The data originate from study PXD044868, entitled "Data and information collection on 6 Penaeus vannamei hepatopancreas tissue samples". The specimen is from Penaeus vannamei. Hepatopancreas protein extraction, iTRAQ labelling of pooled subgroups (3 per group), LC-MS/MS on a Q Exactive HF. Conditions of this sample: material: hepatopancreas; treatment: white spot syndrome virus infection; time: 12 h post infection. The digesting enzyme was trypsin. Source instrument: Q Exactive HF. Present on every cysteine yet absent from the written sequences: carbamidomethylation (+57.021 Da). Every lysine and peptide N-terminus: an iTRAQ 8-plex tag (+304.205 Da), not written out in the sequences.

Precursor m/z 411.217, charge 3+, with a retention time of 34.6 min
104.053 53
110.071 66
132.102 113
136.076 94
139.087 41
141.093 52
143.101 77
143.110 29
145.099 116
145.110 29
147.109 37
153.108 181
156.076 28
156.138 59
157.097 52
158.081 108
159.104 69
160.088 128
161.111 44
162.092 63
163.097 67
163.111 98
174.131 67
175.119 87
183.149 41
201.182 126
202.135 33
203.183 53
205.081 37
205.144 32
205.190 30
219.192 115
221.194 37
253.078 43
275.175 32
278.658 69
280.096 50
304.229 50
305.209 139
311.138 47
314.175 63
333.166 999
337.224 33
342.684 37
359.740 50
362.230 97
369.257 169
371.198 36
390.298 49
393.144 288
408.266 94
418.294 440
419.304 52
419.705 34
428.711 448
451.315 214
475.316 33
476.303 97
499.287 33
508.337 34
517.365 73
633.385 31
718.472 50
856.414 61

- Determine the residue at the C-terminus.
  Leucine or isoleucine (L/I)

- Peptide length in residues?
  Its length is 10 residues.

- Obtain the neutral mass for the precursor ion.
  1230.629 Da. Working: subtract the proton mass 1.00728 from the m/z, then multiply by 3.

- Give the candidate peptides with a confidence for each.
  GHGAGGDMIL - high, 99%

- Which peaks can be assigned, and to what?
  428.711 b7²⁺, 305.209 intact tag, 132.102 y1, 362.230 b1, 278.658 b3²⁺, 110.071 H immonium, 314.175 b4²⁺, 856.414 b7, 104.053 M immonium, 342.684 b5²⁺, 371.198 b6²⁺, 419.705 b7-H2O²⁺, 499.287 b2

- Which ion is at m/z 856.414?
  m/z 856.414 is due to b7, that is, the first 7 residues (GHGAGGD), charge 1+.

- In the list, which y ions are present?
  y1.

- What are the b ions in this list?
  b1, b2, b3, b4, b5, b6 and b7.